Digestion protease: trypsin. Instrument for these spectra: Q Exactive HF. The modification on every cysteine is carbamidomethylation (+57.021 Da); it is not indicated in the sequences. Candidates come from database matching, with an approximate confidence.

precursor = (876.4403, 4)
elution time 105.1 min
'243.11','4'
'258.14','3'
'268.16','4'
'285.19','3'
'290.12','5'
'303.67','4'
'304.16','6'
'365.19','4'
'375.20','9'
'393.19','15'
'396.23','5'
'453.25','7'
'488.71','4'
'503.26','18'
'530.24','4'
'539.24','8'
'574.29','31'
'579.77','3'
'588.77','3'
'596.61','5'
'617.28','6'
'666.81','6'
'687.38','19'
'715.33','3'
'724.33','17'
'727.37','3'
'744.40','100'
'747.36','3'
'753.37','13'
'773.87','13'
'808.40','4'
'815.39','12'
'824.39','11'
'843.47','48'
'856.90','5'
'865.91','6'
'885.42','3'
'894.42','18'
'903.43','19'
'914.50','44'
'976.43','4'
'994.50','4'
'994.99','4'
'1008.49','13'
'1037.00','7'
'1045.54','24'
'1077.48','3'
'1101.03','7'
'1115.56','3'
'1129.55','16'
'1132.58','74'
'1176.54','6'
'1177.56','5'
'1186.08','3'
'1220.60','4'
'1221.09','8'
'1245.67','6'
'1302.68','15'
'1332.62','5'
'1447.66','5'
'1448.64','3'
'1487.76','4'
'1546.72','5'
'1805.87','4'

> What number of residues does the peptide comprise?
Its length is 35 residues.

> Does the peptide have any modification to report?
None.

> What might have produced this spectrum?
TPGHPEYGHTVGVDVTTGPLGQGISMAVGLAQAER (confidence 99%)

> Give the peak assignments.
243.11 int. GQG | 258.14 int. TVG | 268.16 int. GPL | 290.12 int. SMA | 304.16 y2 | 365.19 a4 | 375.20 y3 | 393.19 b4 | 396.23 int. PLGQ | 453.25 int. PLGQG | 488.71 b9++ | 503.26 y4 | 530.24 b10-H2O++ | 539.24 b10++ | 574.29 y5 | 579.77 b11-H2O++ | 588.77 b11++ | 617.28 b12++ | 666.81 b13++ | 687.38 y6 | 715.33 b14-H2O++ | 724.33 b14++ | 727.37 y7-NH3 | 744.40 y7 | 753.37 b23+++ | 773.87 b15++ | 815.39 b16-H2O++ | 824.39 b16++ | 843.47 y8 | 865.91 b17-H2O++ | 894.42 b18-H2O++ | 903.43 b18++ | 914.50 y9 | 976.43 b9 | 1008.49 b20++ | 1037.00 b21++ | 1045.54 y10 | 1077.48 b10 | 1101.03 b22++ | 1129.55 b23++ | 1132.58 y11 | 1176.54 b11 | 1177.56 b24-NH3++ | 1186.08 b24++ | 1220.60 b25-H2O++ | 1221.09 b25-NH3++ | 1245.67 y12 | 1302.68 y13 | 1332.62 b13 | 1447.66 b14 | 1487.76 y15 | 1546.72 b15